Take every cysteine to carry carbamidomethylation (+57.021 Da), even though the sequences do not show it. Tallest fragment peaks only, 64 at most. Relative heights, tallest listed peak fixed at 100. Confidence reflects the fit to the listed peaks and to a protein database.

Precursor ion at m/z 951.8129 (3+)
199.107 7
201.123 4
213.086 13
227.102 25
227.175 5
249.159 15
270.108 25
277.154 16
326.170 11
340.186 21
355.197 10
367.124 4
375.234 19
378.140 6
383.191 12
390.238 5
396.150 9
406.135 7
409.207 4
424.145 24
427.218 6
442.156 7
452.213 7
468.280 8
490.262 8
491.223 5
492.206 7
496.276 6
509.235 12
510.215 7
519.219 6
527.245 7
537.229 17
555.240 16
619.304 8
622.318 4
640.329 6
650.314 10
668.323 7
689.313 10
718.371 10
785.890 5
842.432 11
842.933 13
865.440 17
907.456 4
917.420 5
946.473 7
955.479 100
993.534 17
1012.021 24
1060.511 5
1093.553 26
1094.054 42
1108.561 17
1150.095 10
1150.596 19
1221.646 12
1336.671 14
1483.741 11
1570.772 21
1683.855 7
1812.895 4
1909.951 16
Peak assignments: 955.479 (y16²⁺); 1094.054 (y18²⁺ M+1); 1093.553 (y18²⁺); 227.102 (int. PE); 270.108 (int. N(deam)GP); 1012.021 (y17²⁺); 424.145 (b5-H2O); 340.186 (int. LPE); 1570.772 (y13); 1150.596 (y19²⁺ M+1); 375.234 (y3); 865.440 (y7); 537.229 (b6-H2O); 993.534 (y8); 1108.561 (y9); 555.240 (b6); 277.154 (int. IY); 1909.951 (y16); 249.159 (int. IY-CO); 1336.671 (y11); 842.933 (y14²⁺ M+1); 213.086 (int. PD); 383.191 (int. GPDL); 1221.646 (y10); 1483.741 (y12); 326.170 (int. PDL); 842.432 (y14²⁺); 718.371 (y6); 650.314 (b7-H2O); 1150.095 (y19²⁺); 689.313 (int. PELSFD); 490.262 (y4); 619.304 (y5); 668.323 (b7); 199.107 (int. PE-CO); 1683.855 (y14); 527.245 (a6); 946.473 (y16-H2O²⁺); 442.156 (b5); 427.218 (int. PELS); 640.329 (a7); 785.890 (y13²⁺); 390.238 (int. LIY); 227.175 (int. LI); 1812.895 (y15); 201.123 (int. LS)
Potential peptides:
* GN(deam)GPDLIYLPELSFDIDKFVEDVTR, probability 0.95
PTMs: deamidation on N2 | Precursor error: +1.7 ppm | Share of listed intensity explained: 86% | Bonds covered: 18 of 24 | Species: Acetivibrio thermocellus | Precursor neutral mass: 2852.417 Da | Order taken from the database: G1-D5, V23-R25

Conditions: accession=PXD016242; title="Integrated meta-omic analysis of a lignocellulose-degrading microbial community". The sample: organism: SEM1b microbial consortium (Ruminiclostridium thermocellum, Coprothermobacter proteolyticus, Methanothermobacter thermautotrophicus and others); material: cells from culture; medium: spruce cellulose medium; time: 18 h. enzyme=trypsin. Note that the data were acquired on Q Exactive with HCD fragmentation.